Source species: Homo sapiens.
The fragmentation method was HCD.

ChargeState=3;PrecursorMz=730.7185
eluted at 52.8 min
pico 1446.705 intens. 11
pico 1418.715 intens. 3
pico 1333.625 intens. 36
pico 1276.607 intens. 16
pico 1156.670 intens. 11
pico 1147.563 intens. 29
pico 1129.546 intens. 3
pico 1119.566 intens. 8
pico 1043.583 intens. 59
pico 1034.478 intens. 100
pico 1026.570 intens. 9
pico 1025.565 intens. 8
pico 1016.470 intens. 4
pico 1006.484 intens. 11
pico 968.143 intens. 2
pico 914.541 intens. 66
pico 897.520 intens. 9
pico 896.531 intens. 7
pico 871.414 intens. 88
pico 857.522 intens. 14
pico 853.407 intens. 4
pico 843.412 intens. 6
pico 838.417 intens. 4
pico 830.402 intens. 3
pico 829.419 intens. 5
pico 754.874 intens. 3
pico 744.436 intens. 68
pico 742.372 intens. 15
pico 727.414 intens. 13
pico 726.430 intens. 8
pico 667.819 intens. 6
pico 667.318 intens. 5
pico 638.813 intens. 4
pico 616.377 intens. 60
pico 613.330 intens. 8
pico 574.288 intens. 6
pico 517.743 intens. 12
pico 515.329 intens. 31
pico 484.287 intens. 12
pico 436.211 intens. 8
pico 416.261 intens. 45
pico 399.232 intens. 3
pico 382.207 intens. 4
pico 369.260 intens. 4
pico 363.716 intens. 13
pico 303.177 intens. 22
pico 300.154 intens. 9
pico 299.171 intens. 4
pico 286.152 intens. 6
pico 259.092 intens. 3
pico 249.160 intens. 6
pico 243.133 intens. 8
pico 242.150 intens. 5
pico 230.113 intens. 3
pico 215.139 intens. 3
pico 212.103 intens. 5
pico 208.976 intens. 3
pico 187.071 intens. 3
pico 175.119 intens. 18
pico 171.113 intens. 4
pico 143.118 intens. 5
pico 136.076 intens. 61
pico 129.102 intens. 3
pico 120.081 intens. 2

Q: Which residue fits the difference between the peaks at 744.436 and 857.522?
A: Delta = 113.086; match: leucine or isoleucine (L/I) (residue mass 113.084).

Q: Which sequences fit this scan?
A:
#1 RVLDEEEYIEGLQTVIQR - 0.99

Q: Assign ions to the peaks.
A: {"y(1) +R": 175.119, "y(2) +Q": 303.177, "y(3) +I": 416.261, "y(4) +V": 515.329, "y(5) +T": 616.377, "y(6) +Q": 744.436, "y(7) +L": 857.522, "y(8) +G": 914.541, "y(9) +E": 1043.583, "y(10) +I": 1156.670, "b(3) +RVL": 369.260, "b(4) +D": 484.287, "b(5) +E": 613.330, "b(6) +E": 742.372, "b(7) +E": 871.414, "b(7)++": 436.211, "b(8) +Y": 1034.478, "b(8)++": 517.743, "b(9) +I": 1147.563, "b(9)++": 574.288, "b(10) +E": 1276.607, "b(11) +G": 1333.625, "b(11)++": 667.318, "b(12) +L": 1446.705, "b(14)++ +QT": 838.417, "y(2)-NH3": 286.152, "y(3)-NH3": 399.232, "y(6)-H2O": 726.430, "y(6)-NH3": 727.414, "y(6)-H2O++": 363.716, "y(8)-H2O": 896.531, "y(8)-NH3": 897.520, "y(9)-H2O": 1025.565, "b(2)-NH3++": 120.081, "b(7)-H2O": 853.407, "b(8)-H2O": 1016.470, "b(9)-H2O": 1129.546, "a(8)": 1006.484, "a(9)": 1119.566, "a(12)": 1418.715, "internal-GL-CO": 143.118, "internal-GL": 171.113, "internal-EG": 187.071, "internal-QT-H2O": 212.103, "internal-IE-CO": 215.139, "internal-QT": 230.113, "internal-LQ": 242.150, "internal-IE": 243.133, "internal-EE": 259.092, "internal-GLQ": 299.171, "internal-IEG": 300.154, "Imm-Y": 136.076, "b(11)++ isotope": 667.819, "y(9)-H2O isotope": 1026.570}

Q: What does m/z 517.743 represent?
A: The peak at m/z 517.743 is assigned to b(8)++, which represents the first 8 residues (RVLDEEEY), charge 2+.

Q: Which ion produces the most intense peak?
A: m/z 1034.478, ion b(8), the first 8 residues (RVLDEEEY), charge 1+.

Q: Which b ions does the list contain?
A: b3, b4, b5, b6, b7, b8, b9, b10, b11, b12 and b14.

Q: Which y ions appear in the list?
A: y1, y2, y3, y4, y5, y6, y7, y8, y9 and y10.